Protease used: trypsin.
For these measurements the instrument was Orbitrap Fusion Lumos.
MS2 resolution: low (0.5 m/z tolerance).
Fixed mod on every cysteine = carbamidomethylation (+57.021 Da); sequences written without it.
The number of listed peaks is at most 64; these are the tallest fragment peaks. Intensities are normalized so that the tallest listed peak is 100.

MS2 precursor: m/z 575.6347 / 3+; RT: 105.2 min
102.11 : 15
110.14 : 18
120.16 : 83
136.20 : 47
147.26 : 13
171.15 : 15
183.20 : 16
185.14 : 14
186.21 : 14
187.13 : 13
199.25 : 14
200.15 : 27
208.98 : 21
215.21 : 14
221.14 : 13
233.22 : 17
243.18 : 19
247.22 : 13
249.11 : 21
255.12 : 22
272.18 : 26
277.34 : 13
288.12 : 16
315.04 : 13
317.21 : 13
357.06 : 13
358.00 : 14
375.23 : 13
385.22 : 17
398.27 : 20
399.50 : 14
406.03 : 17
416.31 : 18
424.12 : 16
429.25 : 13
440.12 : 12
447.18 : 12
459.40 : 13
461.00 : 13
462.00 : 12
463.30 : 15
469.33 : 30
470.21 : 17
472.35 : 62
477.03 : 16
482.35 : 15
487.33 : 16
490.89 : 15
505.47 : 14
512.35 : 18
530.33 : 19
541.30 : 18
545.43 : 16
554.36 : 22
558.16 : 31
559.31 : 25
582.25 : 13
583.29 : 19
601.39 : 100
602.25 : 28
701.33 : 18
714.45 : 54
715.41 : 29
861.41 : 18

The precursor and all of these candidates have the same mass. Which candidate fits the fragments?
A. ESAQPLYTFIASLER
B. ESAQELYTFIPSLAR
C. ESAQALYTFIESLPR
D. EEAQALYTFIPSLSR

Choice C (ESAQALYTFIESLPR). b and y ions that find a matching peak: 3 for A, 4 for B, 11 for C and 4 for D.

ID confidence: 0.99
What each peak is: 102.11 a1; 120.16 immonium F; 136.20 immonium Y; 272.18 y2; 288.12 b3; 385.22 y3; 416.31 b4; 469.33 b5-H2O; 472.35 y4; 487.33 b5; 583.29 b6-NH3 or y5-H2O; 601.39 y5; 602.25 y5+i; 714.45 y6; 715.41 y6+i